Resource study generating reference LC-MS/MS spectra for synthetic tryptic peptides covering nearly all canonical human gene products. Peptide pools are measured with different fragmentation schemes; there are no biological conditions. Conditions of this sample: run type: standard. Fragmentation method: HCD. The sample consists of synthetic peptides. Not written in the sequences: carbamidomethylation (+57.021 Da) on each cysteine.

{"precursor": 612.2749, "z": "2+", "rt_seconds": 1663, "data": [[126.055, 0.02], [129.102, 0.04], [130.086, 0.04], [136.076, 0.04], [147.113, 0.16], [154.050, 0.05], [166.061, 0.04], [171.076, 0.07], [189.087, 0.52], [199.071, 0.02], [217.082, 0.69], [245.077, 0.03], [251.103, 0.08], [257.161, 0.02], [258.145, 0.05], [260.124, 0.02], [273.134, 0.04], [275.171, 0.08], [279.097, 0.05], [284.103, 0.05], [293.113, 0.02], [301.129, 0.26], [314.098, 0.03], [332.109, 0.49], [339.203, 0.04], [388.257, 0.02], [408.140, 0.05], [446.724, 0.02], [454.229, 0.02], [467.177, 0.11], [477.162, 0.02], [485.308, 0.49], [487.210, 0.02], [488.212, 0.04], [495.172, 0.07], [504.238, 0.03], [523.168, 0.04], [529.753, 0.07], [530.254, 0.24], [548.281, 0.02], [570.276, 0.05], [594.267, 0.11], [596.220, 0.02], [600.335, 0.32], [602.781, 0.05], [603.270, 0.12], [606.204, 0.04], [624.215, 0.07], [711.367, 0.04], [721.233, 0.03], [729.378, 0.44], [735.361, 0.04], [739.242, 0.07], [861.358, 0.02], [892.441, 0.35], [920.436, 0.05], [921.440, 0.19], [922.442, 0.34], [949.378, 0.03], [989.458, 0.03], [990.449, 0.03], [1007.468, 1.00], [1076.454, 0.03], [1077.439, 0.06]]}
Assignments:
| m/z | ion |
|---|---|
| 147.113 | y1 |
| 275.171 | y2 |
| 388.257 | y3 |
| 485.308 | y4 |
| 600.335 | y5 |
| 729.378 | y6 |
| 892.441 | y7 |
| 446.724 | y7^2 |
| 1007.468 | y8 |
| 504.238 | y8^2 |
| 217.082 | b2 |
| 332.109 | b3 |
| 495.172 | b4 |
| 624.215 | b5 |
| 739.242 | b6 |
| 949.378 | b8 |
| 1077.439 | b9 |
| 129.102 | y1-H2O |
| 130.086 | y1-NH3 |
| 257.161 | y2-H2O |
| 258.145 | y2-NH3 |
| 711.367 | y6-H2O |
| 989.458 | y8-H2O |
| 990.449 | y8-NH3 |
| 199.071 | b2-H2O |
| 314.098 | b3-H2O |
| 477.162 | b4-H2O |
| 606.204 | b5-H2O |
| 721.233 | b6-H2O |
| 189.087 | a2 |
| 467.177 | a4 |
| 596.220 | a5 |
| 603.270 | p-H2O^2 |
| 245.077 | internal ED |
| 251.103 | internal DY-CO |
| 279.097 | internal DY |
| 293.113 | internal YE |
| 339.203 | internal PLQ |
| 408.140 | internal EDY |
| 454.229 | internal DPLQ |
| 523.168 | internal DYED |
| 136.076 | Imm-Y |
Match: SEDYEDPLQK
Estimated confidence: high
Mods: none | Mass error: -0.1 ppm